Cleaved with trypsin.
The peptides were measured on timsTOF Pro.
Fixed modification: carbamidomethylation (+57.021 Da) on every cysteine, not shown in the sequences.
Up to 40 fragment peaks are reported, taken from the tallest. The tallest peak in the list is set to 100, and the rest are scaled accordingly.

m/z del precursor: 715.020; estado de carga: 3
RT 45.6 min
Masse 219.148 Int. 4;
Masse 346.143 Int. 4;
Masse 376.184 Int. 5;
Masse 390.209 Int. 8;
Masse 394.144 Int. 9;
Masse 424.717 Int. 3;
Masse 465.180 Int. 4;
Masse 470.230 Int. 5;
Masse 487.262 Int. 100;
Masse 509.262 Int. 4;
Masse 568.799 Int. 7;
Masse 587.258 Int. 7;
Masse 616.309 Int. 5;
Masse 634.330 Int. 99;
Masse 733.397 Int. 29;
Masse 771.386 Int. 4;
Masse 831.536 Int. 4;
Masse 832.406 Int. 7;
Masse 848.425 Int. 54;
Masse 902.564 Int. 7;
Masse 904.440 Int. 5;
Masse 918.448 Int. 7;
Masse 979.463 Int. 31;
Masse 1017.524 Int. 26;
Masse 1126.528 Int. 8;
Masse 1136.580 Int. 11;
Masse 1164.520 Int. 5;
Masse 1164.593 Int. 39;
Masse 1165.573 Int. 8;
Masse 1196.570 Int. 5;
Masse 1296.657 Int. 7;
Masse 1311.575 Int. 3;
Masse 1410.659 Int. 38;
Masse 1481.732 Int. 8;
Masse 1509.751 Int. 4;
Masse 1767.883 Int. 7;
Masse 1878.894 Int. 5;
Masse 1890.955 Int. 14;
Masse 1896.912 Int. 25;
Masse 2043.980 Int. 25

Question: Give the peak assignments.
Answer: 219.148 (a2), 346.143 (int(MDV)), 376.184 (b3), 390.209 (y3), 394.144 (int(FMD)), 424.717 (y7 2+), 465.180 (int(AFMD)), 487.262 (y4), 509.262 (b9 2+), 634.330 (y5), 733.397 (y6), 848.425 (y7), 979.463 (y8), 1017.524 (b9), 1126.528 (y9), 1164.593 (b10), 1410.659 (b12), 1767.883 (y15), 1878.894 (y16-H2O), 1896.912 (y16), 2043.980 (y17)

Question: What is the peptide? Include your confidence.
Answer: VFEDDKVLAFMDVFPQSR - 98%

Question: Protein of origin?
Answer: Adenosine 5'-monophosphoramidase (CCNA_02555, A0A0H3CAT7), residues 26 to 43.

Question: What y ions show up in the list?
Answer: y3, y4, y5, y6, y7, y8, y9, y15, y16 and y17.

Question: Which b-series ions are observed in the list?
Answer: b3, b9, b10 and b12.